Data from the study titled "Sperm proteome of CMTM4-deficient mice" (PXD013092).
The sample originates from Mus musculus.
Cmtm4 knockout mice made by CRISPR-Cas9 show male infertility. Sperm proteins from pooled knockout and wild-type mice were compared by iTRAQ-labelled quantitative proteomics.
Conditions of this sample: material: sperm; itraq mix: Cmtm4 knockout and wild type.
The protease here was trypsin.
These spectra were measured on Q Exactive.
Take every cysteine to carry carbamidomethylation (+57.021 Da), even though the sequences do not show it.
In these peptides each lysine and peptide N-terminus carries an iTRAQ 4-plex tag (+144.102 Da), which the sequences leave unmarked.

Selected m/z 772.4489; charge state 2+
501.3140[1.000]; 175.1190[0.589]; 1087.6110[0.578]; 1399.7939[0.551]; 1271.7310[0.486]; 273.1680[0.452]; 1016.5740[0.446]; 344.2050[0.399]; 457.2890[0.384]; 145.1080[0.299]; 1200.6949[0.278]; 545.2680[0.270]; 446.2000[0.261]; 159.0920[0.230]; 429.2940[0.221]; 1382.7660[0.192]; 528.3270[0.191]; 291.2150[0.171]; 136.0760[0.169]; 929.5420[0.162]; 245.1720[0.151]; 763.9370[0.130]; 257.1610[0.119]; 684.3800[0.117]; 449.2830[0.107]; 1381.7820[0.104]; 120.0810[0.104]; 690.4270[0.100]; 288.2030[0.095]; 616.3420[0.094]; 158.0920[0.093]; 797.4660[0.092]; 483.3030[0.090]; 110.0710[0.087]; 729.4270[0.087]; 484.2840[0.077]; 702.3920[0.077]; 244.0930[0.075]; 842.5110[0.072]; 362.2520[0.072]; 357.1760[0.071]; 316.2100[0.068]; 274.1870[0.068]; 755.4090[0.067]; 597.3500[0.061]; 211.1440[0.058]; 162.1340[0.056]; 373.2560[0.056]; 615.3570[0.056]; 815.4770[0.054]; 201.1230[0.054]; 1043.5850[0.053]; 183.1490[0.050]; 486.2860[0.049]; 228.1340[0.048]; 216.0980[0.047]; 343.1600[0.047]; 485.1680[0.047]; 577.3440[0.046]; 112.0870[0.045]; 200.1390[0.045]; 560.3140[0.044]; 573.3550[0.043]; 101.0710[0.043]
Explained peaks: y1 +R at 175.12; y2 +V at 274.19; y3 +V at 373.26; y4 +Q at 501.31; y5 +D at 616.34; y6 +L at 729.43; y7 +I at 842.51; y8 +S at 929.54; y9 +S at 1016.57; y10 +A at 1087.61; y11 +L at 1200.69; y12 +A at 1271.73; b1 +Q at 273.17; b2 +A at 344.21; b3 +L at 457.29; b4 +A at 528.33; b5 +S at 615.36; b6 +S at 702.39; b7 +I at 815.48; b9 +LD at 1043.59; y1-17 at 158.09; y2-17 at 257.16; y4-18 at 483.30; y4-17 at 484.28; b5-18 at 597.35; b6-18 at 684.38; b7-18 at 797.47; a1 at 245.17; a2 at 316.21; a3 at 429.29; p-17^2 at 763.94; internal QV-28 at 200.14; internal SI at 201.12; internal DQ-28 at 216.10; internal QV at 228.13; internal DQ at 244.09; internal DQV at 343.16; internal LDQ at 357.18; imm(Q) at 101.07; imm(R-17) at 112.09; tag ion at 145.11
Leading candidate: QALASSILDQVVR
Confidence: 99%
Modifications: only the fixed ones; Formula: C64[13C]3H118N19[15N]O21; Calculated mass: 1542.8851 Da; Error: -1.2 ppm; Explained intensity: 72%; Backbone bonds with an ion: 12 of 12; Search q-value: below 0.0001; Protein: Large ribosomal subunit protein mL65 (Mrps30, Q9D0G0); Location: 164-176; Residues the ladder does not order: none